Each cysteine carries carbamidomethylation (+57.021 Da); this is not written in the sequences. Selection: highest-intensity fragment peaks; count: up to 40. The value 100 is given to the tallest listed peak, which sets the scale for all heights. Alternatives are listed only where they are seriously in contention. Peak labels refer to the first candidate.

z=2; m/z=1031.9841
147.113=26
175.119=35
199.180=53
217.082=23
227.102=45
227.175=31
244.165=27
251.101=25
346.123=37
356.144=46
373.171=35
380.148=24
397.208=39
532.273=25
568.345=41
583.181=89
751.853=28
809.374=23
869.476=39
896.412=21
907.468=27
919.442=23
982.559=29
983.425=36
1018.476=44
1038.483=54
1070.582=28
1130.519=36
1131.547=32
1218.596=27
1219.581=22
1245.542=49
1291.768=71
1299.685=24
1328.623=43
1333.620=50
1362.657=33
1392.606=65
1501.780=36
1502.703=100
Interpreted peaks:
147.113: y1 +K
809.374: y7
896.412: y8 +S
1130.519: y10 +FS
1245.542: y11 +D
1392.606: y12 +F
227.175: b2 +LL
919.442: y9-64
199.180: a2
Interpretation: LLSEEVFDFSSGQM[Oxidation]TQTK
Match confidence: probable
Mods: oxidation on M14; Elemental formula: C89H139N21O33S; Calculated mass: 2061.9565 Da; Backbone bonds with an ion: 7 of 17; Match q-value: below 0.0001; Protein: Exportin-1 (100113768, A0A7M7HDB8); Taxon: Nasonia vitripennis; Precursor neutral mass: 2061.954 Da; Order not shown by the fragments: S3-V6, F9-S10, G12-T17

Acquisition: Biological source: Nasonia vitripennis. Proteins were cut into peptides with trypsin. Mass spectrometer: Q Exactive HF.